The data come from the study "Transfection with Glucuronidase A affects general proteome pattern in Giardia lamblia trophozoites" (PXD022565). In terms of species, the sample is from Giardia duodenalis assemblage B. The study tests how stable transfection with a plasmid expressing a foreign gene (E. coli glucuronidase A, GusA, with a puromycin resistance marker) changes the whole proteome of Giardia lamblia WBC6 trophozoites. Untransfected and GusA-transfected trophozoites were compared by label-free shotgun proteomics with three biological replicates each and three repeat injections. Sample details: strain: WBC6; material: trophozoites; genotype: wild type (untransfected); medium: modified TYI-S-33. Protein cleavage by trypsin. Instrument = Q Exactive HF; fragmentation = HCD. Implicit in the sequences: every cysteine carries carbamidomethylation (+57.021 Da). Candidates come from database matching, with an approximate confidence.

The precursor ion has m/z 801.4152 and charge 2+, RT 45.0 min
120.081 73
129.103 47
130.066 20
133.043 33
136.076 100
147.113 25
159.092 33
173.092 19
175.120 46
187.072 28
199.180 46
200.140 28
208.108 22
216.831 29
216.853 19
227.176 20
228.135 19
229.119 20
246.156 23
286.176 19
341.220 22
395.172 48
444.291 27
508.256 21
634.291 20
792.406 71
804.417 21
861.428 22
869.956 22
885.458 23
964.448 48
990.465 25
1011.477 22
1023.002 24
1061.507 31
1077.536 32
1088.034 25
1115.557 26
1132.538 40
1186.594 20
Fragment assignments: 175.120 [y1 +R] | 861.428 [y8] | 990.465 [y9 +E] | 1061.507 [y10 +A] | 1132.538 [y11 +A] | 173.092 [b2 +TA] | 286.176 [b3 +L] | 792.406 [p-H2O²⁺]
Suggested sequence: TALALAAEANAVEAMR [probable]
Modified residues: none
Molecular formula: C67H116N20O23S
Monoisotopic mass: 1600.8243 Da
Precursor error: -5.3 ppm
Explained intensity: 22%
Backbone bonds with an ion: 7 of 15
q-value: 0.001
Source protein: Protein 21.1 (QR46_0812, A0A132NYP3)
Protein positions: 129-144
Precursor neutral mass: 1600.816 Da
Stretches of unproven order: T1-A2, A4-L5, A9-M15